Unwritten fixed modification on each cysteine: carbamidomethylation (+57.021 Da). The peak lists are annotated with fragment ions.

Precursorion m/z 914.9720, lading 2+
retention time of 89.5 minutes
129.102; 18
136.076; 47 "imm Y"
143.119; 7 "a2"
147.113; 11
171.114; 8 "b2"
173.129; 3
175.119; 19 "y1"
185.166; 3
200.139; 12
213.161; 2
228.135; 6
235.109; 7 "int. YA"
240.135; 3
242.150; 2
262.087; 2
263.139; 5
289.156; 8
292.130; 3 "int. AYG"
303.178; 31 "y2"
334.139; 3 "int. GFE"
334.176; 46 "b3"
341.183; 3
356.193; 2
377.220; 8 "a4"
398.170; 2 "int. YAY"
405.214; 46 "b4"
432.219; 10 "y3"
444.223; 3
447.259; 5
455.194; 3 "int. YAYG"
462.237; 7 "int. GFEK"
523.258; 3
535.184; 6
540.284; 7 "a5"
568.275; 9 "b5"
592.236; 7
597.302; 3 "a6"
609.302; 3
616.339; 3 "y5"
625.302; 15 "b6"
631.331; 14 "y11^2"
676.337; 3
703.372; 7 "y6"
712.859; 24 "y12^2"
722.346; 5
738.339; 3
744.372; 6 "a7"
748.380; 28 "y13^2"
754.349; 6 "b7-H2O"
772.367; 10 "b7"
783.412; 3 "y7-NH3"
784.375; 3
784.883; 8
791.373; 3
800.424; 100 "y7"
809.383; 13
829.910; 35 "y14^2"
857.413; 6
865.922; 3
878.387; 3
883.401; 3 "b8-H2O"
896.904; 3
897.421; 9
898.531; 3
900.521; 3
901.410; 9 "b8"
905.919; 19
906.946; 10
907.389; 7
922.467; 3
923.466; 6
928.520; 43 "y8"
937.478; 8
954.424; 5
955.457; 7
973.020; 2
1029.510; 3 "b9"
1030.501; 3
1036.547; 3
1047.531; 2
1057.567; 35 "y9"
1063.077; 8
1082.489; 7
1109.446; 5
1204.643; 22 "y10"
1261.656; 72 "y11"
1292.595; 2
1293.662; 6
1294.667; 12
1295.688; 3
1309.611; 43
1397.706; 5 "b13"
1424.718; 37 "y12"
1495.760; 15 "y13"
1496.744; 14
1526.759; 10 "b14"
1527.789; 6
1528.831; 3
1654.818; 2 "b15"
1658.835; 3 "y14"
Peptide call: GIYAYGFEKPSAIQ(+0.98)QR
Confidence: 99%
Modified residues: deamidation on Q14
Stretches of unproven order: G1-I2, A12-I13

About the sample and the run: The sample comes from Homo sapiens. Sample conditions: material: glioblastoma cell line cells. Precursor fragmentation: HCD.